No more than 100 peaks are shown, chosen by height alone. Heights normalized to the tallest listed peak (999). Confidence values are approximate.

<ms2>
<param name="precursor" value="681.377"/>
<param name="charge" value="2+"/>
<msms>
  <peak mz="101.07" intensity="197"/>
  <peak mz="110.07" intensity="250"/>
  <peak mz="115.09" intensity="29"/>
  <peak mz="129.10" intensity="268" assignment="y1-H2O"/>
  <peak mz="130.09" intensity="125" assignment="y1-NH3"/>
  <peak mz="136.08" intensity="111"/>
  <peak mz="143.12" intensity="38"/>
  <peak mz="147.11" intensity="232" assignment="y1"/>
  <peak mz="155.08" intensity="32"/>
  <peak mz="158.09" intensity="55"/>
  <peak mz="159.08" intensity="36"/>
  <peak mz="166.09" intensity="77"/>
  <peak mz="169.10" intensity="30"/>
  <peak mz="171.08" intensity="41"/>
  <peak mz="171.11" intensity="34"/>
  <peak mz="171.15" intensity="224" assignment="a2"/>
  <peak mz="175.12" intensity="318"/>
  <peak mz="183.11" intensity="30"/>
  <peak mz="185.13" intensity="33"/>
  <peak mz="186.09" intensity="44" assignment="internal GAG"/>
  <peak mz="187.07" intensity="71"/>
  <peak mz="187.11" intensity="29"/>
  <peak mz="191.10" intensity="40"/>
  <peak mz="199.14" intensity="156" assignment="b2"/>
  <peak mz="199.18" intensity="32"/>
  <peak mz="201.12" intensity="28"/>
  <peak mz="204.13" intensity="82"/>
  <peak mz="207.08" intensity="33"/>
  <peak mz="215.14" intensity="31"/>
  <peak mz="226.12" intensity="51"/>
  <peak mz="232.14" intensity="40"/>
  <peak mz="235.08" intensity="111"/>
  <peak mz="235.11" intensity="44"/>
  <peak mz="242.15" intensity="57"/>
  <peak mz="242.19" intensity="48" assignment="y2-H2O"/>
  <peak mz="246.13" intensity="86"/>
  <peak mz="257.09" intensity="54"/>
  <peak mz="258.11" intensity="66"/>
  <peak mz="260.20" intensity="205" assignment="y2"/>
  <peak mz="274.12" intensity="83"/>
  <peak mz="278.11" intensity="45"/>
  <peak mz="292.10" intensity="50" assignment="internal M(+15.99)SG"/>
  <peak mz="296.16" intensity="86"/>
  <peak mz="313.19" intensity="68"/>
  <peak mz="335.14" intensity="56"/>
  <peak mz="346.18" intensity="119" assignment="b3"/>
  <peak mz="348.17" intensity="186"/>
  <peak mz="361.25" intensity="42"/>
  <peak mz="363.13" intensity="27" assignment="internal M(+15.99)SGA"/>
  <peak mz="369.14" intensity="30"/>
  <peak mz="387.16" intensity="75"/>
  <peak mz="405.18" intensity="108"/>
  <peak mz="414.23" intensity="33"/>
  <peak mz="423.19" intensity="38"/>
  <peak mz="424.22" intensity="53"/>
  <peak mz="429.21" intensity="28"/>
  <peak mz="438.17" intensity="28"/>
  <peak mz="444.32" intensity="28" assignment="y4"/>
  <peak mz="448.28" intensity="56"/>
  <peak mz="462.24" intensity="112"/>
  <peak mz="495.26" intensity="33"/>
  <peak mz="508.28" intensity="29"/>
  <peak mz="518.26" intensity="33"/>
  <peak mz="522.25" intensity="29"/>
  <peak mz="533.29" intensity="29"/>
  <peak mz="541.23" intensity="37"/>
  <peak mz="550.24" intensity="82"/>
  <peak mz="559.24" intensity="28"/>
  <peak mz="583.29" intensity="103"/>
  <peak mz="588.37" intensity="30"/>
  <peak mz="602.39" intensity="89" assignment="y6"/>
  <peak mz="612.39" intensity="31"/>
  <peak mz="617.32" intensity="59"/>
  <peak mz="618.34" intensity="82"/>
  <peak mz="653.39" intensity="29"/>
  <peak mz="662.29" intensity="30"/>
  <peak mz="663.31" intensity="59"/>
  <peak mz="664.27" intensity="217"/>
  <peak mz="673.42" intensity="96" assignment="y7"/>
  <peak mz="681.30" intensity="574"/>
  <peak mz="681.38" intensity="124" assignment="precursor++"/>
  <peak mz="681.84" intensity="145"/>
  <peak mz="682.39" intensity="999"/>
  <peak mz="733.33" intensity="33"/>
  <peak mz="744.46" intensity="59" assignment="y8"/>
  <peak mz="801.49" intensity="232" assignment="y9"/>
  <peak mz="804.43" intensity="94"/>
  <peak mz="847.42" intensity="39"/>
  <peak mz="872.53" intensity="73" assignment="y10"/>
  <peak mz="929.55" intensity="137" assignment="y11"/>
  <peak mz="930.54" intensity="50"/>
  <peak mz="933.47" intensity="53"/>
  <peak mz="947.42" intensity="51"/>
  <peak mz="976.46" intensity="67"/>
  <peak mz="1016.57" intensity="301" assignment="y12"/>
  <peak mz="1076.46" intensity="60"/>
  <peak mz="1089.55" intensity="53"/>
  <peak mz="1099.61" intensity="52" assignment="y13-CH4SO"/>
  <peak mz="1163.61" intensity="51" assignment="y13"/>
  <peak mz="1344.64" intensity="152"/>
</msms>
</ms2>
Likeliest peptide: VVM(+15.99)SGAGAAGTAILK (99%)
PTMs: oxidation on M3 | Elemental formula: C58H104N16O19S | Monoisotopic mass: 1360.7384 Da | Explained intensity: 29% | Backbone bonds with an ion: 11 of 14 | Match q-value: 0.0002 | Protein: NAD-dependent malic enzyme (SRIMR7_25460, A0ABY3Z5E4) | Residues: 265-279 | Species: Streptomyces rimosus | Measured neutral mass: 1360.739 Da

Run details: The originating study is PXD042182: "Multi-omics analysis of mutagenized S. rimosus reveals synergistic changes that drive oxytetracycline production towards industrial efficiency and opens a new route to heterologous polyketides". In terms of species, the sample is from Streptomyces rimosus subsp. rimosus. Experimental condition: material: cells. Enzyme used for proteolysis: trypsin. Analysis was carried out on Q Exactive HF. These are deconvoluted peaks, so an ion of higher charge, the precursor included, can appear at its 1+ m/z.